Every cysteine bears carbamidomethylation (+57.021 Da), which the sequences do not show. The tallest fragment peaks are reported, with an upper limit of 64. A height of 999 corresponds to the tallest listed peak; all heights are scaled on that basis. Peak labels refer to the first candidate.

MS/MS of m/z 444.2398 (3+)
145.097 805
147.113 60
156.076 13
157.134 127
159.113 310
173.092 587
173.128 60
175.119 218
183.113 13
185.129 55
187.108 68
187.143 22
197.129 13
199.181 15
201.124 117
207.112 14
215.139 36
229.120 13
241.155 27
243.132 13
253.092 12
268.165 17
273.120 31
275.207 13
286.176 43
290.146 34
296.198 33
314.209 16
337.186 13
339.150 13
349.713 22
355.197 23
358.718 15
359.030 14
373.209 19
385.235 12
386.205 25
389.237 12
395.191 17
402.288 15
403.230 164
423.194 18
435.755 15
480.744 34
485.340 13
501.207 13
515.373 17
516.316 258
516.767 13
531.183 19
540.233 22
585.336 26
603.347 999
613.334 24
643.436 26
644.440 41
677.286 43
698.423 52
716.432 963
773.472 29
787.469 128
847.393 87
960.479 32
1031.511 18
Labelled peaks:
147.113 → y1
159.113 → a2
187.108 → b2
339.150 → y5++
480.744 → y8++
540.233 → y4
613.334 → y11-H2O++
677.286 → y5
773.472 → b8-H2O
847.393 → y7
960.479 → y8
1031.511 → y9
Suggested sequence: SVLAIGIHDYDK (prob. 0.90)
PTMs: none | Molecular formula: C60H95N15O19 | Error: +3.5 ppm | Matched intensity: 12% | Backbone bonds with an ion: 7 of 11 | Neutral mass: 1329.698 Da | Order not fixed by the main ion series: S1-V2, G6-I7, D9-D11

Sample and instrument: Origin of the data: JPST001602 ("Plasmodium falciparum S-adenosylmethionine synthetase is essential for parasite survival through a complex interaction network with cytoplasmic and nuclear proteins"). Experimental condition: organism: Plasmodium falciparum; strain: NF54; extract: streptavidin pull-down of biotinylated proteins; method: nanoLC-MS/MS Orbitrap Exploris 480 DDA positive mode. The protease here was trypsin. Fragmentation used: HCD.